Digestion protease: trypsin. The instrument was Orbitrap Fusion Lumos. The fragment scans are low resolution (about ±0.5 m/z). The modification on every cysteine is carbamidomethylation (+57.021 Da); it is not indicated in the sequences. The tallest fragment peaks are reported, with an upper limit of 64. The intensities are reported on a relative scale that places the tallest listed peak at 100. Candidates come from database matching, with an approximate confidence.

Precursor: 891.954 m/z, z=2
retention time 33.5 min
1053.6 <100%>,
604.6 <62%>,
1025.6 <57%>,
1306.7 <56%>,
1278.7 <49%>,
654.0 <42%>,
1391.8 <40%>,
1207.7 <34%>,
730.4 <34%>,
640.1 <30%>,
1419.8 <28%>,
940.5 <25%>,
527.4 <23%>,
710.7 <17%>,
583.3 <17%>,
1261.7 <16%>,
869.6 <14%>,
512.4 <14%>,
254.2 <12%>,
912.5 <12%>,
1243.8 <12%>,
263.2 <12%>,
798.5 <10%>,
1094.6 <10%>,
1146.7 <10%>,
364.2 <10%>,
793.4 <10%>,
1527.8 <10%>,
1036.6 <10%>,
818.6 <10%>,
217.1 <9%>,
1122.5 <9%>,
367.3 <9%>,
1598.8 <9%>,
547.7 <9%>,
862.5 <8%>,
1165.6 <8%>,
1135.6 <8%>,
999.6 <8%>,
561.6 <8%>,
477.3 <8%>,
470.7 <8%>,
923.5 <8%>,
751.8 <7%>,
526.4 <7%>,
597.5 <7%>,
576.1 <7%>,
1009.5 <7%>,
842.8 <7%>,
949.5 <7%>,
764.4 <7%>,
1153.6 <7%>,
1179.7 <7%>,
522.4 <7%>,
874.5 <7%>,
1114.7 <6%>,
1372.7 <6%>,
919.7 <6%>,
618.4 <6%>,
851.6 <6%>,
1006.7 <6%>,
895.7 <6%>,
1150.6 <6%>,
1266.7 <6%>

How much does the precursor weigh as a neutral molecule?
Mass (neutral) 1781.893 Da, computed as (m/z − 1.00728) × 2.

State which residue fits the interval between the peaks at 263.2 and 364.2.
Subtraction gives 101.0, which matches the residue mass of threonine (T) (101.0).

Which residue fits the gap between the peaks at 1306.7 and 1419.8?
The peaks are 113.1 apart, matching leucine or isoleucine (L/I) with residue mass 113.1.

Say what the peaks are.
| m/z | ion |
|---|---|
| 263.2 | y2 |
| 364.2 | y3 |
| 477.3 | y4 |
| 730.4 | y7 |
| 1146.7 | y10 |
| 1261.7 | y11 |
| 1527.8 | y13 |
| 764.4 | y13^2+ |
| 1598.8 | y14 |
| 522.4 | b5 |
| 793.4 | b7 |
| 940.5 | b8 |
| 1053.6 | b9 |
| 527.4 | b9^2+ |
| 1150.6 | b10 |
| 1207.7 | b11 |
| 604.6 | b11^2+ |
| 1306.7 | b12 |
| 654.0 | b12^2+ |
| 1419.8 | b13 |
| 710.7 | b13^2+ |
| 818.6 | b15^2+ |
| 1243.8 | y11-H2O |
| 1372.7 | y12-H2O |
| 923.5 | b8-NH3 |
| 1036.6 | b9-NH3 |
| 912.5 | a8 |
| 1025.6 | a9 |
| 1179.7 | a11 |
| 1278.7 | a12 |
| 1391.8 | a13 |

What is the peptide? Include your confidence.
IAAHEDRFLPGVLTDE (prob. 0.99)